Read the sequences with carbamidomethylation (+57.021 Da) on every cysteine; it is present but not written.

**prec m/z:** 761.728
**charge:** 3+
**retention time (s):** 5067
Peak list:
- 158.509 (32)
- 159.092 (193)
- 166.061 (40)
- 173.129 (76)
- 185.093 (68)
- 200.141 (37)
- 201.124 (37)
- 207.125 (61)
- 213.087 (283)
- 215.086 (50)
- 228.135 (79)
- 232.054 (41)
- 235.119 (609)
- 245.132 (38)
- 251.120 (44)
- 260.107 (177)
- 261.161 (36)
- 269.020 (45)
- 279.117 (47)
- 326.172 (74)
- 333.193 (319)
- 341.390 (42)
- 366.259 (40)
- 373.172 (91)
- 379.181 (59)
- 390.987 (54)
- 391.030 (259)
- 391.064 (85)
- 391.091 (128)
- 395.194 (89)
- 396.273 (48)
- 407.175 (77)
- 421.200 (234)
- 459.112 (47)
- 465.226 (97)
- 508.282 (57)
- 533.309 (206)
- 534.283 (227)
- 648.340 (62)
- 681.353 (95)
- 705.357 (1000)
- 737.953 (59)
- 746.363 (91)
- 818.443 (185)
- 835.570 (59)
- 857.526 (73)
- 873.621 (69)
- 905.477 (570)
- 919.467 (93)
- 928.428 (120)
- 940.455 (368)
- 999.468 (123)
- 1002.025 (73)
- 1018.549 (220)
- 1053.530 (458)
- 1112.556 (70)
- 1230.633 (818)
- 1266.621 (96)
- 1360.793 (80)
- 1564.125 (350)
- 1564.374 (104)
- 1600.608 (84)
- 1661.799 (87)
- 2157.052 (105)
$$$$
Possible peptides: {"GAMFIPHWIPDLSIGDSIWK": 0.99}
Mods: none
Explained intensity: 70%
Cleavages seen: 12 of 19
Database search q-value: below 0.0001
Protein match: Membrane protein insertase YidC (yidC, A0A0B7GU02)
Position in protein: 483-502
Observed mass: 2282.162 Da
Peak identities:
705.357  y6
1230.633  y11
235.119  int. PH
905.477  y8
1053.530  b9
940.455  b8
333.193  y2
213.087  int. PD
421.200  int. PHW
534.283  int. IPHW
1018.549  y9
533.309  y4
159.092  immonium W
818.443  y7
260.107  b3
919.467  b17(2+)
746.363  int. PHWIPD
373.172  int. SIGD
407.175  b4
173.129  int. LS-CO
326.172  int. IPD
185.093  int. PD-CO
648.340  y5
207.125  int. PH-CO
379.181  a4
279.117  int. MF
251.120  int. MF-CO
201.124  int. LS
261.161  int. FI

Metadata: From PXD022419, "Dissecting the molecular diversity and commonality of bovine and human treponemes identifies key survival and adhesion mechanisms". Sample details: organism: Treponema phagedenis; material: cell pellet. Digestion of the proteins employed trypsin. Instrument used: Q Exactive.